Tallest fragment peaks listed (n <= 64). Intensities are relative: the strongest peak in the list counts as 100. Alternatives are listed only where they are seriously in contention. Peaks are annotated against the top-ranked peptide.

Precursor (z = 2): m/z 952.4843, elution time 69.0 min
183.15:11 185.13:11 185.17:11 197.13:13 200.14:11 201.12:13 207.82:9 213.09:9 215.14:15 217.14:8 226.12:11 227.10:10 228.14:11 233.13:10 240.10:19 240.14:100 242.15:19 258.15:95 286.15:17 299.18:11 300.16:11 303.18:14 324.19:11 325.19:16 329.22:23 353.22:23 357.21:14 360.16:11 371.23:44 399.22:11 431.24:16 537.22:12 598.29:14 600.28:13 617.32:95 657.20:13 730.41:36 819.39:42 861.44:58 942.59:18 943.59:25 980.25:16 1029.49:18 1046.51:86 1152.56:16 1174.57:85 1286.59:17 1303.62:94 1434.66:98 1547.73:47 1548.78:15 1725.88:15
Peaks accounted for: 303.18 [y2 +QR] | 431.24 [y3 +Q] | 617.32 [y4 +W] | 730.41 [y5 +I] | 861.44 [y6 +M] | 1046.51 [y8 +GQ] | 1303.62 [y10 +EQ] | 1434.66 [y11 +M] | 1547.73 [y12 +L] | 258.15 [b3 +VSA] | 357.21 [b4 +V] | 1174.57 [b11] | 286.15 [y2-NH3] | 600.28 [y4-NH3] | 1029.49 [y8-NH3] | 1286.59 [y10-NH3] | 240.14 [b3-H2O] | 329.22 [a4] | 371.23 [internal-SAVL]
Candidate: VSAVLMEQGQMIWQQR
P(correct): 99%
Other candidates: none found
Elemental formula: C82H134N24O24S2 | Calculated monoisotopic mass: 1902.9444 Da | Bonds covered: 10 of 15 | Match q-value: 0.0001 | Precursor neutral mass: 1902.954 Da | Residues whose order the peaks leave open: V1-A3, E7-Q8, G9-Q10, Q15-R16

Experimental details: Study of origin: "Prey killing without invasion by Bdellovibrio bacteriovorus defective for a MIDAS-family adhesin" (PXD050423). Recorded for this sample: organism: Escherichia coli prey with Bdellovibrio bacteriovorus predator; strain: B. bacteriovorus HD100 Δbd0875 on E. coli S17-1; material: empty bdelloplasts enriched by Percoll gradient; genotype: predator deletion of bd0875 (MIDAS adhesin). Digestion was done with trypsin. Measured on Q Exactive (HCD).